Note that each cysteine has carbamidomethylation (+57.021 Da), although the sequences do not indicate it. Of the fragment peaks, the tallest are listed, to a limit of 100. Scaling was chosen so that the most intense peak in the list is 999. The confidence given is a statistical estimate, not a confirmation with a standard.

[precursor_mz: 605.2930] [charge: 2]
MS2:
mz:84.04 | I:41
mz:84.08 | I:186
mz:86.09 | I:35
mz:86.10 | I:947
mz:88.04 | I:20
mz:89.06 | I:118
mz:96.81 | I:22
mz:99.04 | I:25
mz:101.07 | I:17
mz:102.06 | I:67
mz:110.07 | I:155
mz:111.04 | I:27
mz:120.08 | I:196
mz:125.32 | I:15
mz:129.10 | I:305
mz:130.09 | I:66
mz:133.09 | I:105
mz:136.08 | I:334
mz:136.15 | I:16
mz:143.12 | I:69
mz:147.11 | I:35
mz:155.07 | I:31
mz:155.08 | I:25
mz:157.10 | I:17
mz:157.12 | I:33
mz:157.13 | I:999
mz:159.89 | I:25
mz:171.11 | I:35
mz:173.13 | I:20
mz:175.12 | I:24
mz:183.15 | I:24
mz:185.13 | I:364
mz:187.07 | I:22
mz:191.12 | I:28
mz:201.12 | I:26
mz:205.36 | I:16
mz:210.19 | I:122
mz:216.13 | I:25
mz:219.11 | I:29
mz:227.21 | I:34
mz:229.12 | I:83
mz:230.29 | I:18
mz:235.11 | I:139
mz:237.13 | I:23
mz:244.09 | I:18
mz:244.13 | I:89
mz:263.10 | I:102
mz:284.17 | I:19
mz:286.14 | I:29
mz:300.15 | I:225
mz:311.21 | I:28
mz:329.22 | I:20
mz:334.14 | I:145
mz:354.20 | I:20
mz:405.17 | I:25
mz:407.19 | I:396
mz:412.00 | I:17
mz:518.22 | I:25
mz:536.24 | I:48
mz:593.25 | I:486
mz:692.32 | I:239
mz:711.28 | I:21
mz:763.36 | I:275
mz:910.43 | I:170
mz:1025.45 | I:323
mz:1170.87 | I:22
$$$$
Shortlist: {"ALDFAVGEYN(-nh3)K": 0.75, "another sequence or form": 0.25}
Peak identities: 147.11 y1+; 244.13 y2+; 407.19 y3+; 593.25 y5+; 692.32 y6+; 763.36 y7+; 910.43 y8+; 1025.45 y9+; 185.13 b2+; 300.15 b3+; 129.10 y1-H2O+; 130.09 y1-NH3+; 518.22 y4-H2O+; 157.13 a2+; 143.12 int. AV-CO; 157.10 int. VG; 171.11 int. AV; 187.07 int. GE; 191.12 int. FA-CO; 201.12 int. LD-CO; 219.11 int. FA; 229.12 int. LD; 235.11 int. DF-CO; 263.10 int. DF; 286.14 int. VGE; 334.14 int. DFA; 84.04 E-H2O immonium; 84.08 K-NH3 immonium; 86.10 L/I immonium; 88.04 D immonium; 102.06 E immonium; 120.08 F immonium; 136.08 Y immonium

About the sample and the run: Biological source: Homo sapiens. The proteins underwent trypsin digestion. The experiment used Q Exactive as its mass spectrometer. Processing: isotope clusters collapsed and converted to charge 1; other peaks left as measured.